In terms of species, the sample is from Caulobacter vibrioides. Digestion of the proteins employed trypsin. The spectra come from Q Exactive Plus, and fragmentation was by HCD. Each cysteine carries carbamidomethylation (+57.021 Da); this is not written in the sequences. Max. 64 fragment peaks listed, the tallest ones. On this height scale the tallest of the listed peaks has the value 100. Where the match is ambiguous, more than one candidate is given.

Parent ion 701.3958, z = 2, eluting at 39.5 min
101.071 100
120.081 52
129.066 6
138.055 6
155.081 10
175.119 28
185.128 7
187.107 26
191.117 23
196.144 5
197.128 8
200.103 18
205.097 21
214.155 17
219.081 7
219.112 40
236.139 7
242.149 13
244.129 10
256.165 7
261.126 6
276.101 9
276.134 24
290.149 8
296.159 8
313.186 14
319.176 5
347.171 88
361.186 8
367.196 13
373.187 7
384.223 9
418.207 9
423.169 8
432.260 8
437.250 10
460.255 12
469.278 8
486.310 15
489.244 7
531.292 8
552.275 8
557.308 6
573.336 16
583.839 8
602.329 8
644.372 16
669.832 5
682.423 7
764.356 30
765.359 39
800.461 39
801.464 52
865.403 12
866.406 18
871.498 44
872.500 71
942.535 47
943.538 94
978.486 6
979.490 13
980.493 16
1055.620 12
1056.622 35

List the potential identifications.
1) FAQIAAVGASPITR - firm, 99%

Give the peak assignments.
101.071 Q immonium, 120.081 F immonium, 175.119 y1, 191.117 a2, 219.112 b2, 242.149 internal AAV, 256.165 internal IAA, 313.186 internal AQI, 319.176 a3, 347.171 b3, 384.223 internal AQIA, 432.260 a4, 460.255 b4, 469.278 y4-17, 531.292 b5, 573.336 y5, 602.329 b6, 644.372 y6, 800.461 y8, 871.498 y9, 942.535 y10, 1055.620 y11

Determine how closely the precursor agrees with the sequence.
The calculated value is m/z 701.3961, and the resulting error is -0.4 ppm.